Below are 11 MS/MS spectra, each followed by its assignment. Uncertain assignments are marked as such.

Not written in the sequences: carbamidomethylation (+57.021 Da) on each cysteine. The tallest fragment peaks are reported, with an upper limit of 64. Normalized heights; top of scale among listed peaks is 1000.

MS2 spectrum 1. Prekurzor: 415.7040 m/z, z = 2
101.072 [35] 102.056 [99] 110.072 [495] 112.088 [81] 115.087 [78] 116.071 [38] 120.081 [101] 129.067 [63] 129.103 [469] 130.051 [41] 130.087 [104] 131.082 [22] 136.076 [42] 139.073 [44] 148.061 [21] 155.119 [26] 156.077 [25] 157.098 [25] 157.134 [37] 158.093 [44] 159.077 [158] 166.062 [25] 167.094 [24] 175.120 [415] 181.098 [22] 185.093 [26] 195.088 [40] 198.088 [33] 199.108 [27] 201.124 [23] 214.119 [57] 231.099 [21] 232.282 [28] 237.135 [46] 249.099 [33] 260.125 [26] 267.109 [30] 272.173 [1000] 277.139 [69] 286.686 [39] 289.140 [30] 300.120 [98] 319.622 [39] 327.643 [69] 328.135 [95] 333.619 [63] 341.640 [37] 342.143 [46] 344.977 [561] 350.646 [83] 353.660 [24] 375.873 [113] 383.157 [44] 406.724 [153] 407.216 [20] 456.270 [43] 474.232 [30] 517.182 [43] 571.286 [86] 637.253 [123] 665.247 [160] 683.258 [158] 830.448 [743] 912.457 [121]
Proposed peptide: TGTPSDPR
Posterior probability: 50%
Fragment matches:
m/z 272.173: y2
m/z 175.120: y1
m/z 159.077: b2
m/z 300.120: int. PSD
m/z 571.286: y5
m/z 112.088: imm. R-NH3
m/z 277.139: y5-H2O^2
m/z 158.093: y1-NH3
m/z 474.232: y4
m/z 260.125: b3
m/z 131.082: a2

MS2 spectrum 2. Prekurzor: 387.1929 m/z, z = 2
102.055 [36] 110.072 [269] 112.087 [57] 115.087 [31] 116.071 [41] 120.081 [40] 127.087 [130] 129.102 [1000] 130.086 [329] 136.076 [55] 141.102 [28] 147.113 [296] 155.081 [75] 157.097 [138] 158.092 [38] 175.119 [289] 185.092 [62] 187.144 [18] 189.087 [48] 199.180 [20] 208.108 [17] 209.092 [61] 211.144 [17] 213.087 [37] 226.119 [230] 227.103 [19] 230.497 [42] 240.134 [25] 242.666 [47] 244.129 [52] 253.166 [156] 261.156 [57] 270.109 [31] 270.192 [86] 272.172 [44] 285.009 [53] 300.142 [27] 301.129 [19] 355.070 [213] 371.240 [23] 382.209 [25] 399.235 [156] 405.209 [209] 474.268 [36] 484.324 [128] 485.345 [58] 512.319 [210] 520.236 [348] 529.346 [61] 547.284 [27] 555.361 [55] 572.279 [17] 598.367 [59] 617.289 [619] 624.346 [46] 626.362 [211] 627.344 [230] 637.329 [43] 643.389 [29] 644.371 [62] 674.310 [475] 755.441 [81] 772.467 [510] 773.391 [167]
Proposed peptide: VGPDTER
Posterior probability: 80%
Fragment matches:
m/z 129.102: a2
m/z 617.289: y5
m/z 674.310: y6
m/z 520.236: y4
m/z 175.119: y1
m/z 405.209: y3
m/z 157.097: b2
m/z 112.087: imm. R-NH3
m/z 158.092: y1-NH3
m/z 102.055: imm. E
m/z 270.109: int. GPD
m/z 300.142: y5-H2O^2

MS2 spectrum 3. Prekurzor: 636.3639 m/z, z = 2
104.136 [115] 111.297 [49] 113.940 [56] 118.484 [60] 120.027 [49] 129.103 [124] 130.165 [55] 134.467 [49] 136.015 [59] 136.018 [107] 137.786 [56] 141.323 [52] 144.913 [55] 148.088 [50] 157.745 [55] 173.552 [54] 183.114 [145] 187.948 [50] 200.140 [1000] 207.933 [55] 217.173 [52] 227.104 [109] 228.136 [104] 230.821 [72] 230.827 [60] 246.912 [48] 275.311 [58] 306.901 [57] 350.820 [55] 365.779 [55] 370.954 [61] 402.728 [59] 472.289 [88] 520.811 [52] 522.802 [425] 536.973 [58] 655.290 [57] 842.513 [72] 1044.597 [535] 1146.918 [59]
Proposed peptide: unidentified

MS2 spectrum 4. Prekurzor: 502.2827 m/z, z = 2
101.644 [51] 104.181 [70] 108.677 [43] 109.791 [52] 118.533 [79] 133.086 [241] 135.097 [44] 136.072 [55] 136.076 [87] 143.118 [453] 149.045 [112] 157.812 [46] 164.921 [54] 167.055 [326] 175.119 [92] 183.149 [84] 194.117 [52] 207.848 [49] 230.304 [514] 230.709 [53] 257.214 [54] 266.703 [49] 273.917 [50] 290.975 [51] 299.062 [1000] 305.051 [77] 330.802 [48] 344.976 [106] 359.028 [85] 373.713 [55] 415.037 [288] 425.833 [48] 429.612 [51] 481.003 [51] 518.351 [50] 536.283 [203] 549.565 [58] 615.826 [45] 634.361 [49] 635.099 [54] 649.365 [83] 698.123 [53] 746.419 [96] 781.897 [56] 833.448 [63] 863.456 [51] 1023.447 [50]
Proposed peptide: GISPIVFDR
Posterior probability: 90%
Fragment matches:
m/z 143.118: a2
m/z 536.283: y4
m/z 746.419: y6
m/z 175.119: y1
m/z 649.365: y5
m/z 833.448: y7
m/z 373.713: y6^2

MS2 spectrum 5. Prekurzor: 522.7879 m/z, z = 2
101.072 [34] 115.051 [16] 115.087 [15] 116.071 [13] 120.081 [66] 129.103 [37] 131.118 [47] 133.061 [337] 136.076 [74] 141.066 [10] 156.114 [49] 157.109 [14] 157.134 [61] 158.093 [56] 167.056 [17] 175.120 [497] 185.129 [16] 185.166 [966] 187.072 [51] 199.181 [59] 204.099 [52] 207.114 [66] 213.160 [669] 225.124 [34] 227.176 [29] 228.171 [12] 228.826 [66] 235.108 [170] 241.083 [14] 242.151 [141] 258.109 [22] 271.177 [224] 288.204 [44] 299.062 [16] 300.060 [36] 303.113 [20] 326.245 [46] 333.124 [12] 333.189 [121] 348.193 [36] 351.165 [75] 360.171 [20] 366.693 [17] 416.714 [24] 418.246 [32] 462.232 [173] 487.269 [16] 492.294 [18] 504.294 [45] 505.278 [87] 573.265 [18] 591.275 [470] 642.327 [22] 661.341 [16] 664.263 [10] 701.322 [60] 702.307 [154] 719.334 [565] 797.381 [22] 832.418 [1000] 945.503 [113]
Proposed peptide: none found

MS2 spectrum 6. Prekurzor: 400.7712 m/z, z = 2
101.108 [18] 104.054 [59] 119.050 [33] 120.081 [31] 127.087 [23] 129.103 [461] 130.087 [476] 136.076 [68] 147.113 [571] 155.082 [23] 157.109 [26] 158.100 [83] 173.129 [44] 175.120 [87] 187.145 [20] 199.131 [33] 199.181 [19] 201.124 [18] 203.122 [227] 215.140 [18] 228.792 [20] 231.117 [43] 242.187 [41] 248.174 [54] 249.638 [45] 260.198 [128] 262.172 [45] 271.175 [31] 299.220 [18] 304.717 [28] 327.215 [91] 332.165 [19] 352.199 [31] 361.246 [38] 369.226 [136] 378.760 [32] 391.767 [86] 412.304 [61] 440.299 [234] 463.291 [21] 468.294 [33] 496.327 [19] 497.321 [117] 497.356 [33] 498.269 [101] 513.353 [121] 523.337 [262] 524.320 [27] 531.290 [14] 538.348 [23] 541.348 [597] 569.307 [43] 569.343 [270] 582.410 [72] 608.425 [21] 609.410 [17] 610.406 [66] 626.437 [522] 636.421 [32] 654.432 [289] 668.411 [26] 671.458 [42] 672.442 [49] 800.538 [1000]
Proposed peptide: RGILTLK
Posterior probability: 45%
Fragment matches:
m/z 800.538: precursor
m/z 541.348: b5
m/z 147.113: y1
m/z 626.437: a6
m/z 130.087: y1-NH3
m/z 129.103: y1-H2O
m/z 654.432: b6
m/z 523.337: b5-H2O
m/z 440.299: b4
m/z 260.198: y2
m/z 513.353: a5
m/z 327.215: b3
m/z 391.767: precursor-H2O^2
m/z 412.304: a4
m/z 262.172: b5-H2O^2
m/z 242.187: y2-H2O
m/z 361.246: y3
m/z 636.421: b6-H2O
m/z 271.175: b5^2
m/z 524.320: b5-NH3
m/z 101.108: imm. K
m/z 299.220: a3

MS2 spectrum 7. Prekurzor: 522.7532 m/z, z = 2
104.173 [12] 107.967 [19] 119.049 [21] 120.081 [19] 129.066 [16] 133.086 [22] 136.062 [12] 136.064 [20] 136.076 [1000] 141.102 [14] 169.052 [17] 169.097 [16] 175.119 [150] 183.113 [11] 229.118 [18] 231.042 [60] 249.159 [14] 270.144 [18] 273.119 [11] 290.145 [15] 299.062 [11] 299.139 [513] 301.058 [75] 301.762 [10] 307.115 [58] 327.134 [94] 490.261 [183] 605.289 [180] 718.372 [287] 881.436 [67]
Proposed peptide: YYLDSLDR
Posterior probability: 95%
Fragment matches:
m/z 136.076: imm. Y
m/z 299.139: a2
m/z 718.372: y6
m/z 490.261: y4
m/z 605.289: y5
m/z 175.119: y1
m/z 327.134: b2
m/z 881.436: y7
m/z 229.118: int. LD
m/z 290.145: y2
m/z 273.119: y2-NH3

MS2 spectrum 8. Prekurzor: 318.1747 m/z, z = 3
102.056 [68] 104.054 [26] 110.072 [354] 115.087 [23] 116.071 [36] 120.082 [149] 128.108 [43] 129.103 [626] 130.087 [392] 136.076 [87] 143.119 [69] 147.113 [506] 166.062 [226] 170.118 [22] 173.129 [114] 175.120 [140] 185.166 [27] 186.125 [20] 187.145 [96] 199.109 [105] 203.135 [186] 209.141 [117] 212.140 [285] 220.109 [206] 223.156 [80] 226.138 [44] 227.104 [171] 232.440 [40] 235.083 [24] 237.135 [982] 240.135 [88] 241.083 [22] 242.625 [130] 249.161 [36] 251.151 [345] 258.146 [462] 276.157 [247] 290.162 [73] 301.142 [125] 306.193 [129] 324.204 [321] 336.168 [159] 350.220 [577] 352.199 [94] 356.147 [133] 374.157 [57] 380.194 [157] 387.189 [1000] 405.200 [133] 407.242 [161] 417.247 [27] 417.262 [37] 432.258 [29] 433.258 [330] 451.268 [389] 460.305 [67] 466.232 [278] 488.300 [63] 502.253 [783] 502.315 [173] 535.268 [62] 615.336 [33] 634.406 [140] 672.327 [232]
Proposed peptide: HLSLEPEK
Posterior probability: 15%
Also possible: HLSLEEPK (15%)
The order of two neighbouring residues is in doubt.
Fragment matches, assuming the first:
m/z 502.253: y4
m/z 129.103: y1-H2O
m/z 147.113: y1
m/z 258.146: y2-H2O
m/z 130.087: y1-NH3
m/z 451.268: b4
m/z 110.072: imm. H
m/z 251.151: b2
m/z 433.258: b4-H2O
m/z 276.157: y2
m/z 356.147: int. EPE
m/z 242.625: y4-H2O^2
m/z 223.156: a2
m/z 102.056: imm. E
m/z 226.138: b4^2
m/z 615.336: y5

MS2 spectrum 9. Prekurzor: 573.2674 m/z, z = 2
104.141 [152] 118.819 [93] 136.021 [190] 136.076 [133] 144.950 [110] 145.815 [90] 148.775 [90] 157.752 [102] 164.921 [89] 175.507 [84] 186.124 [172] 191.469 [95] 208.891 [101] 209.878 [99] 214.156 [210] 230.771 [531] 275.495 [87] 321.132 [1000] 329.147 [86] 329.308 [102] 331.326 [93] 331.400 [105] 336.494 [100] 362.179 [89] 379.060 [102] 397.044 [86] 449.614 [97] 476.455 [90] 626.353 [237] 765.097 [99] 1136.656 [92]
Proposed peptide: unassigned

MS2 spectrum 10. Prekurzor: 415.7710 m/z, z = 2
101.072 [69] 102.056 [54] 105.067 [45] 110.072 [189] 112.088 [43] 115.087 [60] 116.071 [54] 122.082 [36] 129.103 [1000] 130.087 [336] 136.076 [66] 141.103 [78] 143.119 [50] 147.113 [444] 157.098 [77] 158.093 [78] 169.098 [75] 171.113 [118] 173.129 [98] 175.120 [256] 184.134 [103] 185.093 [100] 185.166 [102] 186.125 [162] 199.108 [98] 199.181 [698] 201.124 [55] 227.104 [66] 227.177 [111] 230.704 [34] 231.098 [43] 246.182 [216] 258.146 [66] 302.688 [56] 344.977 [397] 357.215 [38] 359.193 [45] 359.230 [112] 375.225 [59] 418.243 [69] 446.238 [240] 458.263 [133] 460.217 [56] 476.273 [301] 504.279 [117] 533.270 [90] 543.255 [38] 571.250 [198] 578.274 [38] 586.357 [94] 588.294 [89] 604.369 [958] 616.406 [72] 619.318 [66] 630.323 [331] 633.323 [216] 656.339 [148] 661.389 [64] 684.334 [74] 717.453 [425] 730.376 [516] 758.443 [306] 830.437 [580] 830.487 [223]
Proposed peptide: IIKTEVK
Posterior probability: 95%
Fragment matches:
m/z 129.103: y1-H2O
m/z 604.369: y5
m/z 199.181: a2
m/z 147.113: y1
m/z 717.453: y6
m/z 130.087: y1-NH3
m/z 476.273: y4
m/z 246.182: y2
m/z 458.263: y4-H2O
m/z 359.230: y6^2
m/z 227.177: b2
m/z 586.357: y5-H2O
m/z 375.225: y3
m/z 302.688: y5^2
m/z 102.056: imm. E
m/z 359.193: int. KTE
m/z 357.215: y3-H2O

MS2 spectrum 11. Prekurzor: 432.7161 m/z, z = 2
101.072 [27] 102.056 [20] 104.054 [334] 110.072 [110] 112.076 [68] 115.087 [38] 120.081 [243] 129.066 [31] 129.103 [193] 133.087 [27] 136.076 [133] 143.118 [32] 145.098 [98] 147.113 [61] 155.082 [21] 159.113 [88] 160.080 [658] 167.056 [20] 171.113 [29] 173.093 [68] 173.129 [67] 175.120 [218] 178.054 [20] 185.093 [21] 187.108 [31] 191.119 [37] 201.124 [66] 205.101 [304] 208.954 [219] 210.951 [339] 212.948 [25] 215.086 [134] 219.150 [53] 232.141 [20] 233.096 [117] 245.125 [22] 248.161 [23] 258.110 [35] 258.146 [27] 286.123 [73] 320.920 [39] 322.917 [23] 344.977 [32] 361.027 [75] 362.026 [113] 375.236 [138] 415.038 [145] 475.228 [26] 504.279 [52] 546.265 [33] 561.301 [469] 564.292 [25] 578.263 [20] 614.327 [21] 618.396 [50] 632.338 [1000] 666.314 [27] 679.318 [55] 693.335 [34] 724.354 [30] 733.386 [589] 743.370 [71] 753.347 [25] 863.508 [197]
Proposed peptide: MTAGELSR
Posterior probability: 98%
Fragment matches:
m/z 632.338: y6
m/z 733.386: y7
m/z 561.301: y5
m/z 104.054: imm. M
m/z 205.101: a2
m/z 175.120: y1
m/z 375.236: y3
m/z 215.086: b2-H2O
m/z 233.096: b2
m/z 145.098: int. TA-CO
m/z 286.123: b3-H2O
m/z 173.093: int. TA
m/z 173.129: int. LS-CO
m/z 201.124: int. LS
m/z 504.279: y4
m/z 258.110: int. AGE
m/z 129.066: int. AG
m/z 101.072: int. AG-CO
m/z 245.125: y2-NH3
m/z 155.082: int. TA-H2O
m/z 614.327: y6-H2O
m/z 102.056: imm. E

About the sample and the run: This sample is of Mus musculus origin. Tryptic digests of cells analysed on EASY-nLC 1000 coupled to Q Exactive HF, positive nanoESI, data-dependent top-20 HCD, MS1 120000 resolution, m/z 300-1800; searched with MaxQuant/Andromeda. Peptides were generated by digestion with trypsin. Run on Q Exactive HF. Peaks come from MaxQuant's processed lists, in which most multiply charged fragments are given as 1+.